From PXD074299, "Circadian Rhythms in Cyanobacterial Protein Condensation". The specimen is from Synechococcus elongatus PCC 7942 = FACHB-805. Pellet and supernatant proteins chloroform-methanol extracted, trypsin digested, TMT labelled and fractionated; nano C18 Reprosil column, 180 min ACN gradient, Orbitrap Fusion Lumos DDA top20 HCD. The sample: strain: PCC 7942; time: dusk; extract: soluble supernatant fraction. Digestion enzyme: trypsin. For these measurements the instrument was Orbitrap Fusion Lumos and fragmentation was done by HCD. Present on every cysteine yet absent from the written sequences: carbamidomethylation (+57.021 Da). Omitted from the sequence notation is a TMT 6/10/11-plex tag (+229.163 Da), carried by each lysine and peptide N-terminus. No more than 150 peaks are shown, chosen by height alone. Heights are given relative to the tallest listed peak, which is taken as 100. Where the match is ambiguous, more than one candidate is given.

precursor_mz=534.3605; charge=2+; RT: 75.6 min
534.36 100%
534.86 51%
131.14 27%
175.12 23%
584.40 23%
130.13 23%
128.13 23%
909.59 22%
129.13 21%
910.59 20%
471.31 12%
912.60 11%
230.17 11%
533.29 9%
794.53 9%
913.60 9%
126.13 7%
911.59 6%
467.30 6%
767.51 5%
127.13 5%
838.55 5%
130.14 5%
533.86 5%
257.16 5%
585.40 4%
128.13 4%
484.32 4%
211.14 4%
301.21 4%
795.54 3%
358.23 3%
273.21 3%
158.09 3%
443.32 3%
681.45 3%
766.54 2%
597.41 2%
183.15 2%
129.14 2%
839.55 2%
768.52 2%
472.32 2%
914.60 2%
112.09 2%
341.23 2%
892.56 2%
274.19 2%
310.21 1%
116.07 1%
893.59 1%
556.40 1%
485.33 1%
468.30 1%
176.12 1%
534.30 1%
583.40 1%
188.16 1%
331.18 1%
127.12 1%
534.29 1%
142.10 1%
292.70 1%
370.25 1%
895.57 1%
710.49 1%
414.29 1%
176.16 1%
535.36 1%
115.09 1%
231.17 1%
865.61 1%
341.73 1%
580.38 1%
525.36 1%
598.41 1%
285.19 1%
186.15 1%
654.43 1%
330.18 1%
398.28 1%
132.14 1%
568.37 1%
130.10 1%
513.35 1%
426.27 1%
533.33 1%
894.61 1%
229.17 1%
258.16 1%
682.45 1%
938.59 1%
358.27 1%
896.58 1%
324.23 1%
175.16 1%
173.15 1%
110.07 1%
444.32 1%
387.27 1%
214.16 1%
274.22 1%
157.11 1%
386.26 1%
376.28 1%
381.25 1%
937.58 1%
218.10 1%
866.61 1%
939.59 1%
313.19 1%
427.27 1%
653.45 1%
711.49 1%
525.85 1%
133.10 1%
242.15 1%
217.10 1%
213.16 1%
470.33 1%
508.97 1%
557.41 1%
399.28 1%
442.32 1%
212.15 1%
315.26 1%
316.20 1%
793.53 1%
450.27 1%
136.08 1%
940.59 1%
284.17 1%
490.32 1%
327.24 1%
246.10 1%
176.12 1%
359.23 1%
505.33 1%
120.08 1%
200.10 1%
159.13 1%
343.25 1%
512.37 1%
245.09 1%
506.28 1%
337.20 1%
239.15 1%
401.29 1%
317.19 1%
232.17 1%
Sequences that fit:
1) AGILPLVR 99%
Molecular formula: C47[13C]4H91N12[15N]O11; Precursor error: -0.1 ppm; Bond coverage: 7 of 7; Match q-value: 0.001; Neutral mass: 1066.706 Da; Order not shown by the fragments: none
Peaks accounted for: precursor 2+ 534.36; precursor 2+ 13C 534.86; reporter 131.14; y1 175.12; b4 584.40; reporter 130.13; reporter 128.13; reporter 129.13; b3 471.31; intact tag 230.17; b6 794.53; reporter 126.13; y4-NH3 467.30; y7 767.51; reporter 127.13; reporter 130.14; y2-NH3 257.16; b4 13C 585.40; reporter 128.13; y4 484.32; int LP 211.14; b1 301.21; b6 13C 795.54; b2 358.23; a1 273.21; y1-NH3 158.09; a3 443.32; b5 681.45; a6 766.54; y5 597.41; int LP-CO 183.15; reporter 129.14; y7 13C 768.52; b3 13C 472.32; imm(R-NH3) 112.09; y2 274.19; int PLV 310.21; a4 556.40; y4 13C 485.33; y4-NH3 13C 468.30; y1 13C 176.12; reporter 127.12; y3-NH3 370.25; y6 710.49; precursor 2+ 13C2 535.36; intact tag 13C 231.17; y5-NH3 580.38; precursor-H2O 2+ 525.36; y5 13C 598.41; reporter 13C 132.14; y2-NH3 13C 258.16; b5 13C 682.45; int ILP 324.23; a3 13C 444.32; y3 387.27; a1 13C 274.22; y1-H2O 157.11; int GILP 381.25; a5 653.45; y6 13C 711.49; precursor-H2O 2+ 13C 525.85; int LV 213.16; a4 13C 557.41; int LP 13C 212.15; b2 13C 359.23